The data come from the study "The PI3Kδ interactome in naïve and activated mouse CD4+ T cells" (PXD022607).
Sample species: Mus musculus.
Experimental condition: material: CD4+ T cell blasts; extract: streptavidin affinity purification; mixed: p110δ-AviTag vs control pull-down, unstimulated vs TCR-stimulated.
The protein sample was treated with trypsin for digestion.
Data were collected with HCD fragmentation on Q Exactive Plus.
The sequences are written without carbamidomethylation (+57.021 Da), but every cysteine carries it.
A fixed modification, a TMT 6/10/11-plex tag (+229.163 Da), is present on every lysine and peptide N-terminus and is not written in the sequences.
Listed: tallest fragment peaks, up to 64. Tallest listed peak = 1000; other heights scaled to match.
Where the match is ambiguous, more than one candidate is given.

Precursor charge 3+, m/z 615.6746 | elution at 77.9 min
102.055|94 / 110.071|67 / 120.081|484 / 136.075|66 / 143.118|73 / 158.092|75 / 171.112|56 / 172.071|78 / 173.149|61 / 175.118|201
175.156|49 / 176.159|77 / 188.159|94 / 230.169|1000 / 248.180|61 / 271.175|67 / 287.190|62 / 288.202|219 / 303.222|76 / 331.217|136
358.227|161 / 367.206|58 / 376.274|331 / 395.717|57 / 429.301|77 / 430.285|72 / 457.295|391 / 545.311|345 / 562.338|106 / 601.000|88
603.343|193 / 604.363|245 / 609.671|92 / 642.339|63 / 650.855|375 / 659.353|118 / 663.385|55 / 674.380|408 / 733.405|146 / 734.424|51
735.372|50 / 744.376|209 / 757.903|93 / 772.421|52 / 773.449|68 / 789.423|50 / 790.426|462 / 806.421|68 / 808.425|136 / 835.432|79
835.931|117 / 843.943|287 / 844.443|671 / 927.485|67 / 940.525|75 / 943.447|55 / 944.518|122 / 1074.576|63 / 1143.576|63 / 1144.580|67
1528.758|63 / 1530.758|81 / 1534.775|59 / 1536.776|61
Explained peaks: -
Peptide call: no peptide assigned
Neutral mass: 1844.002 Da